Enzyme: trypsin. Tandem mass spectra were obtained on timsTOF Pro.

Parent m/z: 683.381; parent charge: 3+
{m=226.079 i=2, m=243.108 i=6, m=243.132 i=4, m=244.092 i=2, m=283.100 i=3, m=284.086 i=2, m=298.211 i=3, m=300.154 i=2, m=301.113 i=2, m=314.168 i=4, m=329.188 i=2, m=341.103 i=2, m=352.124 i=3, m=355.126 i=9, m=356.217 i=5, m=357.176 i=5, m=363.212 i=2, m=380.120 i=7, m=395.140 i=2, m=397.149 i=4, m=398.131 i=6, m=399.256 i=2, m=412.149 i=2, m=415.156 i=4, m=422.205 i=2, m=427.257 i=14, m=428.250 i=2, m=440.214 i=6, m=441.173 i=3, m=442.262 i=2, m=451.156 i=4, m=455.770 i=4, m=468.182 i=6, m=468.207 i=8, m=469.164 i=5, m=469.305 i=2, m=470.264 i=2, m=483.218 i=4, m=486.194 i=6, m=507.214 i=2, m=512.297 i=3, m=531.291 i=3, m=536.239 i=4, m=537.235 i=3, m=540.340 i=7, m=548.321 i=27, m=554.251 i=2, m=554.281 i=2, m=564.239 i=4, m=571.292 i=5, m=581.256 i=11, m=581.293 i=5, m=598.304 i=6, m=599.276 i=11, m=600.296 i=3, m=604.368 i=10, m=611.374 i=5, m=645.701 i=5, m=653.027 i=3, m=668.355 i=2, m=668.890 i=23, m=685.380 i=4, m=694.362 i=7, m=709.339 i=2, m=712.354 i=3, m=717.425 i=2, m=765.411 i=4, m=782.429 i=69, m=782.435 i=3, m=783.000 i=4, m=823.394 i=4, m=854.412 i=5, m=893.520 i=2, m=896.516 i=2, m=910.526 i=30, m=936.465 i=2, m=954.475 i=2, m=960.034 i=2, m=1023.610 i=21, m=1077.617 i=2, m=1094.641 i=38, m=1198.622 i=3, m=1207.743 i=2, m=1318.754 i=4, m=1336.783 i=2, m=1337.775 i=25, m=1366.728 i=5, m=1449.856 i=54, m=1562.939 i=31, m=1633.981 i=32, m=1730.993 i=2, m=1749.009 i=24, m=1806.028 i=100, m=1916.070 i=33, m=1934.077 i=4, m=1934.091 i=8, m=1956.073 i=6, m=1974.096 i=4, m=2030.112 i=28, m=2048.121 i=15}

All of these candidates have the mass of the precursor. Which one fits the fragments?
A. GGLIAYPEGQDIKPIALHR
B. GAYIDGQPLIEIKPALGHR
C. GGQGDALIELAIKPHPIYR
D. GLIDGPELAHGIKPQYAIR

Best fit: C
How many b and y ions does each candidate match? 1 for A, 0 for B, 22 for C and 0 for D.

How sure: confident
Ion assignments: 1806.028 y16, 782.429 y6, 1449.856 y12, 1094.641 y9, 1916.070 y17-H2O, 1633.981 y14, 1562.939 y13, 910.526 y7, 548.321 y4, 1749.009 y15, 668.890 y11^2+, 1023.610 y8, 2048.121 parent, 427.257 internal ALIE, 599.276 b7, 604.368 y10^2+, 1934.091 y17, 694.362 b8-H2O, 398.131 b5-NH3, 468.182 b6-H2O, 243.108 b3, 486.194 b6, 356.217 internal LIE, 357.176 internal GDAL, 469.164 b6-NH3, 1318.754 y11-H2O, 1974.096 y18-NH3, 314.168 internal ELA, 685.380 y5, 765.411 y6-NH3, 415.156 b5, 455.770 y7^2+, 823.394 b9-H2O, 397.149 b5-H2O, 243.132 internal IE, 531.291 y4-NH3, 712.354 b8, 283.100 b4-NH3, 298.211 internal ALI, 1336.783 y11, 1730.993 y15-H2O, 244.092 internal GDA, 469.305 internal LIEL, 363.212 internal KPH, 1207.743 y10, 300.154 internal DAL, 1077.617 y9-NH3, 226.079 b3-NH3, 668.355 y5-NH3, 301.113 internal QGD